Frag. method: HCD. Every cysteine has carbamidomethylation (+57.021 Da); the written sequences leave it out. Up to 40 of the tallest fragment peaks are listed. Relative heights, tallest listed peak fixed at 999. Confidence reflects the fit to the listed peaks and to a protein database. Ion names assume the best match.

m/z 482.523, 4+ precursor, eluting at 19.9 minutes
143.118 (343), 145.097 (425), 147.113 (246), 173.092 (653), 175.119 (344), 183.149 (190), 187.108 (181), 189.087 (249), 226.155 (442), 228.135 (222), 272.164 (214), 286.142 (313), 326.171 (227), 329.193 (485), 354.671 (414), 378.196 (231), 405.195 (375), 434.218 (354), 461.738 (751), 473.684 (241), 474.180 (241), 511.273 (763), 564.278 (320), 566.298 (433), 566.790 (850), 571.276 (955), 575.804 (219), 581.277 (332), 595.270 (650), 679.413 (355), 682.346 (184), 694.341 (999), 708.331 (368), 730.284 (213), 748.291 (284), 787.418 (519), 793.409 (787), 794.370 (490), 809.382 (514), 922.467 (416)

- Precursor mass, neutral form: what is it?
  Subtract 1.00728 from the m/z and multiply the result by 4: 1926.063 Da.

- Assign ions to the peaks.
  y1 +R: 175.12
y3 +MQ: 434.22
y4 +H: 571.28
y4 2+: 286.14
y5 +H: 708.33
y5 2+: 354.67
y6 +T: 809.38
y6 2+: 405.20
y7 +I: 922.47
y7 2+: 461.74
y8 2+ +V: 511.27
y11 2+ +DVQ: 682.35
y13 2+ +PI: 787.42
b2 +KP: 226.16
b6: 679.41
y9-H2O 2+: 566.30
y9-NH3 2+: 566.79
int(VQ): 228.14
int(PID): 326.17

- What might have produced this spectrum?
  1. KPKPIDVQVITHHMQR, high

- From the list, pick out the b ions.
  b2 and b6.

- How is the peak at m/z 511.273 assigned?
  Identity of m/z 511.273: y8 2+ - the last 8 residues (VITHHMQR), charge 2+.